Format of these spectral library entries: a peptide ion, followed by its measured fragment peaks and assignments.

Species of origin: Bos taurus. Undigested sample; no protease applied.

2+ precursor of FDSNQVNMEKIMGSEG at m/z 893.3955
{120.080, 4} (imm F)
{129.102, 5}
{138.055, 3}
{148.961, 4}
{149.007, 14}
{149.030, 11}
{205.081, 3} (y2)
{263.102, 5} (b2)
{292.114, 3} (y3)
{299.060, 5}
{349.134, 5} (y4)
{355.069, 14}
{359.025, 4}
{373.134, 8}
{407.164, 4}
{480.175, 5} (y5)
{575.210, 5} (b5-NH3)
{592.236, 7} (b5)
{674.280, 4} (b6-NH3)
{691.302, 4} (b6)
{788.440, 4}
{838.702, 3}
{850.398, 5} (y8)
{884.877, 3} (precursor-NH3++)
{934.214, 3}
{936.390, 5} (b8)
{981.439, 6} (y9)
{1020.010, 4}
{1020.438, 6}
{1032.718, 3}
{1095.479, 26} (y10)
{1119.513, 4}
{1194.547, 13} (y11)
{1276.379, 4}
{1306.596, 12} (b11)
{1322.594, 4} (y12)
{1437.650, 16} (b12)
{1574.150, 3}
{1737.530, 3}
{1784.872, 100}
Match confidence: almost certain, 99%